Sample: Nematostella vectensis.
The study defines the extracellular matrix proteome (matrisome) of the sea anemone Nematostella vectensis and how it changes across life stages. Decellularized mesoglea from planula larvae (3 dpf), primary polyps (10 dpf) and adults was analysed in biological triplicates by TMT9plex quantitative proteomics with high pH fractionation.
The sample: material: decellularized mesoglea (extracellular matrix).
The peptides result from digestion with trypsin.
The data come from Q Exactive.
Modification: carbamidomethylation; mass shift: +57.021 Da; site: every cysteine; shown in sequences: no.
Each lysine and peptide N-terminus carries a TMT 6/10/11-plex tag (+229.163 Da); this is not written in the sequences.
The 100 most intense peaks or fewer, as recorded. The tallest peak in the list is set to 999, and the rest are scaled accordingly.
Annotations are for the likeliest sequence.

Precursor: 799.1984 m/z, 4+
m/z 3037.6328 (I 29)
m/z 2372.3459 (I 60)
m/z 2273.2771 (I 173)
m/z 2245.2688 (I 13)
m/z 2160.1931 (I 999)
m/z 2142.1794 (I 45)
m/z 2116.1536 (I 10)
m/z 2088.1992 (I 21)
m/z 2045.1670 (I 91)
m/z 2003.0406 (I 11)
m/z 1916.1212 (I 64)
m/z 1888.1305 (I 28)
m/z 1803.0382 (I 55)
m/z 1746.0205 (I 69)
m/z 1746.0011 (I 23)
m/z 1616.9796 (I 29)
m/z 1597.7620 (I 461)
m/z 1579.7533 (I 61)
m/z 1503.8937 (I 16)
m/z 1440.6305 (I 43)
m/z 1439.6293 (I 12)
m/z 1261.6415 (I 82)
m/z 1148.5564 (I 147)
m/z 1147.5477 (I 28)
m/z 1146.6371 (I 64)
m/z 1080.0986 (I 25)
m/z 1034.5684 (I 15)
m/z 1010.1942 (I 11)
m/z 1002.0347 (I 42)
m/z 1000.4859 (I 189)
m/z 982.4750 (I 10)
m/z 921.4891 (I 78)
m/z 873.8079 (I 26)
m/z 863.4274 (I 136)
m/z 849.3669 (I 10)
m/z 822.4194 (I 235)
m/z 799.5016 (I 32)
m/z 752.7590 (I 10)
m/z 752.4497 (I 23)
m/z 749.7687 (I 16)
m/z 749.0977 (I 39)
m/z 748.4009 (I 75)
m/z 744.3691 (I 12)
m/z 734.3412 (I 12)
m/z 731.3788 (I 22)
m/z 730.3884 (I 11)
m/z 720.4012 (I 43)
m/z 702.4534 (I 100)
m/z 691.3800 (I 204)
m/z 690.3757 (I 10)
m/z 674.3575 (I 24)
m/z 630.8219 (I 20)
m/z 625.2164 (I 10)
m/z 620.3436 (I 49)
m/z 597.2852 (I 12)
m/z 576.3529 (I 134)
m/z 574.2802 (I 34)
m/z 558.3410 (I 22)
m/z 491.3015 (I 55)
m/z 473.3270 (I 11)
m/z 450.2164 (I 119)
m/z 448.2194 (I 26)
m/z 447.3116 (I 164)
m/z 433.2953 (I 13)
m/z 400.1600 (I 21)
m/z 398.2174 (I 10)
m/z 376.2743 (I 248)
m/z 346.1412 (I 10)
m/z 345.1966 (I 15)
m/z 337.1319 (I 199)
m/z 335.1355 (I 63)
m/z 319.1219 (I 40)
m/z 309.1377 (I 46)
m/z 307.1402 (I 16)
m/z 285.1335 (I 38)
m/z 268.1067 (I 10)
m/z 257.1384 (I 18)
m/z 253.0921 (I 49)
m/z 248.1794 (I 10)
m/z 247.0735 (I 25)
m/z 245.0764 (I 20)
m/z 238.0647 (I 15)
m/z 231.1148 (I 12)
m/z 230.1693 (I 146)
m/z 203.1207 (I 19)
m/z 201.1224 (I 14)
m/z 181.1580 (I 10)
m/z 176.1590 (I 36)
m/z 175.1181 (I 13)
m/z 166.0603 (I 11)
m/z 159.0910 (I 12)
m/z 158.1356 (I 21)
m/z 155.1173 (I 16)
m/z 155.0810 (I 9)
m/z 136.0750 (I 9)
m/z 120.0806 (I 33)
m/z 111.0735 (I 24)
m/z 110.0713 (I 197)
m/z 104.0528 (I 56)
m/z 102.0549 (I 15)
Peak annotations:
ion	m/z
y1	376.2743
y2	447.3116
y3	576.3529
y4	691.3800
y5	822.4194
y6	921.4891
y7	1034.5684
b2	702.4534
b6	1146.6371
b7	1503.8937
b7 2+	752.4497
b8	1616.9796
b9	1746.0205
b10	1803.0382
b11	1916.1212
b12	2045.1670
b13	2160.1931
b14	2273.2771
b15	2372.3459
y3-H2O	558.3410
y4-NH3	674.3575
y9-H2O 2+	630.8219
b13-H2O	2142.1794
a11	1888.1305
a14	2245.2688
int LS	201.1224
int VM-CO	203.1207
int VM	231.1148
int ED	245.0764
int MD	247.0735
int VMD	346.1412
imm E	102.0549
imm M	104.0528
cleaved tag	230.1693
Top candidate: KDLSEDKLEGLEDIVMDEAK (very strong, 99%)
Elemental formula: C128[13C]16H241N27[15N]4O46S
Theoretical neutral mass: 3192.7611 Da
Matched intensity: 53%
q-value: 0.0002
Protein match: Nucleolar protein 56 (NEMVEDRAFT_v1g170437, A7SGM6)
Position in protein: 222-241
Protein's organism: Nematostella vectensis
Neutral mass: 3192.764 Da
Residues whose order the peaks leave open: K1-D2, L3-D6